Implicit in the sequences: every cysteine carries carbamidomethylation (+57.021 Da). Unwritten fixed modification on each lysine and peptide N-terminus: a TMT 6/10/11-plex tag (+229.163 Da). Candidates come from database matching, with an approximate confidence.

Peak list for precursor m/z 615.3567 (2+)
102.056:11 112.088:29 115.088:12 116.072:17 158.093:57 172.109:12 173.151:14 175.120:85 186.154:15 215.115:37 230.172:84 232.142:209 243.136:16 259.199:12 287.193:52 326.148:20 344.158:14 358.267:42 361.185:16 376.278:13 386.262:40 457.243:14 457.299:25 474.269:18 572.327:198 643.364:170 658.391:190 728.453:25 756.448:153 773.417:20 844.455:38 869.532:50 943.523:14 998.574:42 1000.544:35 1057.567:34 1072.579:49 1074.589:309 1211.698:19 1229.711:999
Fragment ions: 175.120 -> y1; 232.142 -> y2; 361.185 -> y3; 474.269 -> y4; 658.391 -> y6; 773.417 -> y7; 844.455 -> y8; 943.523 -> y9; 287.193 -> b1; 386.262 -> b2; 457.299 -> b3; 572.327 -> b4; 643.364 -> b5; 756.448 -> b6; 869.532 -> b7; 998.574 -> b8; 158.093 -> y1-17; 215.115 -> y2-17; 344.158 -> y3-17; 457.243 -> y4-17; 259.199 -> a1; 358.267 -> a2; 728.453 -> a6; 1229.711 -> p; 243.136 -> int. LE; 102.056 -> Imm-E; 112.088 -> Imm-R-17; 230.172 -> tag ion
Call: GVADAILEGR
Match probability: 99%
Theoretical neutral mass: 1228.6978 Da
Error: +0.8 ppm
Backbone bonds with an ion: 9 of 9

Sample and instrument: The sample material stems from Cupriavidus necator H16. Sample conditions: strain: H16; material: cells. Proteins were cut into peptides with trypsin. Data were collected on Q Exactive. The peak lists were processed by MaxQuant, which moves fragments of known charge to their 1+ m/z.